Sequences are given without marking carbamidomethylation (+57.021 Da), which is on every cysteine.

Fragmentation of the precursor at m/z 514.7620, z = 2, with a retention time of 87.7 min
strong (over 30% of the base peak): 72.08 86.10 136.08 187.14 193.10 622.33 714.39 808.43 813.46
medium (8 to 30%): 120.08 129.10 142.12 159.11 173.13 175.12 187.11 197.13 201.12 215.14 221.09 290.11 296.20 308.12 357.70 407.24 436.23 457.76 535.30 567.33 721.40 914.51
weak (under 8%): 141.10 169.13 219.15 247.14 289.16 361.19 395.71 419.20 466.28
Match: GYSVSVFNR
Chance of being right: 0.99
Not ruled out: n/a
Modified residues: none
Elemental formula: C46H69N13O14
Theoretical neutral mass: 1027.5087 Da
Mass error: +0.7 ppm
Bond coverage: 7 of 8
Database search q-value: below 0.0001
Protein: 6-phosphogluconate dehydrogenase, decarboxylating (gnd, Q931R3)
Residues: 25-33
Organism: Staphylococcus aureus
Order not shown by the fragments: G1-Y2
Peaks accounted for: 175.12: y1; 289.16: y2; 436.23: y3; 535.30: y4; 622.33: y5; 721.40: y6; 808.43: y7; 221.09: b2; 308.12: b3; 419.20: y3-17; 395.71: y7-18^2; 290.11: b3-18; 193.10: a2; 159.11: int(SV-28); 187.11: int(SV); 219.15: int(VF-28); 247.14: int(VF); 361.19: int(VFN); 72.08: V immonium; 120.08: F immonium; 136.08: Y immonium
Further peaks fit a co-eluting peptide: ITVFTYKR (2+), giving 215.14: b2; 466.28: y3; 567.33: y4; 714.39: y5; 813.46: y6; 914.51: y7

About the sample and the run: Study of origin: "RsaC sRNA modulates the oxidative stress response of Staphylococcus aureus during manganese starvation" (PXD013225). The sample was sourced from Staphylococcus aureus. Enzyme used for proteolysis: trypsin.